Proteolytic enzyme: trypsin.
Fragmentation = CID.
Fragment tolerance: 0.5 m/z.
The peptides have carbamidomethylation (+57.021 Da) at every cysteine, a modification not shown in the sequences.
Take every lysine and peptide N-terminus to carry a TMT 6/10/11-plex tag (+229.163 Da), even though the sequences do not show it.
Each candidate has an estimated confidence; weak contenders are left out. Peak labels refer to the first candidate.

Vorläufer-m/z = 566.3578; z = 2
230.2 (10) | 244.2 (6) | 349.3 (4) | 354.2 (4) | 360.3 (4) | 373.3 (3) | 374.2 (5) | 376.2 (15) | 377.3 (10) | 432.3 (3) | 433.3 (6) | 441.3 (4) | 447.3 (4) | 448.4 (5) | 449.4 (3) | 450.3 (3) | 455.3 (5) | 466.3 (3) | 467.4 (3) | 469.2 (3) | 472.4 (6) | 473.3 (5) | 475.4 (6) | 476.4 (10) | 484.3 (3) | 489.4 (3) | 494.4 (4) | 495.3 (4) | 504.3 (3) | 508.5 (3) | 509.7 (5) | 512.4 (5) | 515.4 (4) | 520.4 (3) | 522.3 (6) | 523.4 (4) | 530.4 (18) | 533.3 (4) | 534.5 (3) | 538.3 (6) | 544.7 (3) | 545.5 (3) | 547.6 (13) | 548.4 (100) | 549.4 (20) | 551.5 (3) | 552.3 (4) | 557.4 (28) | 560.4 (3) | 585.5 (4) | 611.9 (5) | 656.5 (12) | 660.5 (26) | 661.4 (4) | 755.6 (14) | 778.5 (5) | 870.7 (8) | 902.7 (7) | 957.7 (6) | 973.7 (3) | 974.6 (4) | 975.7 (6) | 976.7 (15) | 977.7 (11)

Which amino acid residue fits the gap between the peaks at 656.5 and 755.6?
For a gap of 99.1, the match is valine (V), with residue mass 99.1.

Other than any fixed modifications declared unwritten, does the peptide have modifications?
Nope.

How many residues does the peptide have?
It has 8 residues.

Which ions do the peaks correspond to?
- 472.4: y4
- 585.5: y5 +L
- 656.5: y6 +A
- 755.6: y7 +V
- 377.3: b1 +F
- 476.4: b2 +V
- 547.6: b3 +A
- 660.5: b4 +L
- 870.7: b6 +PL
- 957.7: b7 +S
- 244.2: y2-18
- 530.4: b3-17
- 349.3: a1
- 448.4: a2
- 557.4: precursor-18^2
- 661.4: b4 iso1

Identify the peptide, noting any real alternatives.
FVALPLSR (99%)

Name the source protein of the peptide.
Ceramide synthase 4 (Cers4, Q9D6J1), residues 59 to 66.

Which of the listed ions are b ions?
b1, b2, b3, b4, b6 and b7.

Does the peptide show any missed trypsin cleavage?
Zero.

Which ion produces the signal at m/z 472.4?
m/z 472.4 = y4; the last 4 residues (PLSR), charge 1+.